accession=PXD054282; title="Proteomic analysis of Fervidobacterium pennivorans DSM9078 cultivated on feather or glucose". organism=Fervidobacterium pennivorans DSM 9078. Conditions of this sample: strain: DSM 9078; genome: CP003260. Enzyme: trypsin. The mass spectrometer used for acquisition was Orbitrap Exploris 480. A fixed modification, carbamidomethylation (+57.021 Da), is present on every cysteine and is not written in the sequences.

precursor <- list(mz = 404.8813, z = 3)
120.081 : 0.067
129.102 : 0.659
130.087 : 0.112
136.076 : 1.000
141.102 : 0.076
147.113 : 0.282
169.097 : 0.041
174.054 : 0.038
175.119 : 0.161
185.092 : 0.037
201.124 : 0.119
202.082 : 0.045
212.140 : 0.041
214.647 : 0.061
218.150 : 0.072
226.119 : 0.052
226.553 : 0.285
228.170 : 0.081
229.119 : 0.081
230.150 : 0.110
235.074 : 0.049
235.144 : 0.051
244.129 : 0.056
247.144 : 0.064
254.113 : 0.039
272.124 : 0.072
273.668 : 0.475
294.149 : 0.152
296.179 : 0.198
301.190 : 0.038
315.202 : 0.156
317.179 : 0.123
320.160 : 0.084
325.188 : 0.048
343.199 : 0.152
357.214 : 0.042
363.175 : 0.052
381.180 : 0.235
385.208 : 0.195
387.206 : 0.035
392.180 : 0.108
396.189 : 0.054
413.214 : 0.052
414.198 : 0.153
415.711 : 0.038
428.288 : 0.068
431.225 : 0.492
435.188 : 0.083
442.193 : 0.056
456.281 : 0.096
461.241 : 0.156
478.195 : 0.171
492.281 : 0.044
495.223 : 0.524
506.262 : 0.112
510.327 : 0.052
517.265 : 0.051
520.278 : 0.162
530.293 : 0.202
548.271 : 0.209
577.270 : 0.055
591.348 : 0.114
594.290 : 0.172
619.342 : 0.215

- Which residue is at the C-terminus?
  Lysine, symbol K.

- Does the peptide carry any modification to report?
  Yes, the peptide carries oxidation on M9.

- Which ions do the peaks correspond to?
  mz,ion
147.113,y1 +K
294.149,y2 +M[+15.9949]
381.180,y3 +S
495.223,y4 +N
594.290,y5 +V
228.170,b2 +VK
343.199,b3 +D
456.281,b4 +I
619.342,b5 +Y
129.102,y1-H2O
130.087,y1-NH3
230.150,y2-CH4SO
317.179,y3-CH4SO
431.225,y4-CH4SO
478.195,y4-NH3
530.293,y5-CH4SO
577.270,y5-NH3
325.188,b3-H2O
315.202,a3
428.288,a4
591.348,a5
201.124,int DI-CO
202.082,int NS
229.119,int DI
235.074,int SM[+15.9949]
244.129,int KD
357.214,int KDI
392.180,int DIY
520.278,int KDIY
136.076,imm Y

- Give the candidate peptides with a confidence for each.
  VKDIYVNSM[+15.9949]K [very high]

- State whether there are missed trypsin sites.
  1 found, after K2.